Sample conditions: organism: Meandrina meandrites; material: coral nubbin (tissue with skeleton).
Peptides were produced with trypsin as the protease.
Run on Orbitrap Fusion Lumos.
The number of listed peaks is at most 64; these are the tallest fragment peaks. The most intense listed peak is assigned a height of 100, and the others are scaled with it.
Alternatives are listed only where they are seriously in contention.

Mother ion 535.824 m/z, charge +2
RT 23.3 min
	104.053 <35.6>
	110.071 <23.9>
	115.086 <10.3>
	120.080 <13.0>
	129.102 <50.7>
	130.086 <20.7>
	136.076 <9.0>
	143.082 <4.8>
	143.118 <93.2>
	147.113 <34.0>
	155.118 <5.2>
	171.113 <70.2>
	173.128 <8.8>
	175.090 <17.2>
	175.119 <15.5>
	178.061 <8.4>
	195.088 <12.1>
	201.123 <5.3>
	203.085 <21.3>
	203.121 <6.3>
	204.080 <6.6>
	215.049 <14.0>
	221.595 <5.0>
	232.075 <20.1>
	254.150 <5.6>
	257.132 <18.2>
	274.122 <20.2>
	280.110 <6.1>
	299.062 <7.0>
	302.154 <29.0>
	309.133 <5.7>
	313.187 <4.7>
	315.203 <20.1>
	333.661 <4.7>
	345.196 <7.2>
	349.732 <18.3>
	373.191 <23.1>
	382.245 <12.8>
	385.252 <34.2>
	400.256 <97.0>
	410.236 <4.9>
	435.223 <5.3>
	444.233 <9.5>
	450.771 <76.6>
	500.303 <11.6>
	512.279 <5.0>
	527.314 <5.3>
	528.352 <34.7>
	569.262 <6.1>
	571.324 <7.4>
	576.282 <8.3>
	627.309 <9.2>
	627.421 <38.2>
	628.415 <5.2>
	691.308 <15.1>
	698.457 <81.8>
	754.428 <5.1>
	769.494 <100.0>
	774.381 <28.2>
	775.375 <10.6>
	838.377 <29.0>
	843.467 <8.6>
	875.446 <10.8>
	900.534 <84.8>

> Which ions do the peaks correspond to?
147.113 → y1
400.256 → y4
528.352 → y5
627.421 → y6
698.457 → y7
349.732 → y7²⁺
769.494 → y8
385.252 → y8²⁺
900.534 → y9
450.771 → y9²⁺
500.303 → y10²⁺
171.113 → b2
302.154 → b3
373.191 → b4
444.233 → b5
129.102 → y1-H2O
130.086 → y1-NH3
382.245 → y4-H2O
143.118 → a2
345.196 → a4
527.314 → parent-NH3²⁺
115.086 → int(AA-CO)
143.082 → int(AA)
175.090 → int(MA-CO)
203.085 → int(MA)
254.150 → int(PGV)
274.122 → int(MAA)
104.053 → Imm-M

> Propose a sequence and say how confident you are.
AVMAAVKPGVK
Confidence: 99%

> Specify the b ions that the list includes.
b2, b3, b4 and b5.

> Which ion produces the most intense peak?
It is y8 at m/z 769.494: the last 8 residues (AAVKPGVK), charge 1+.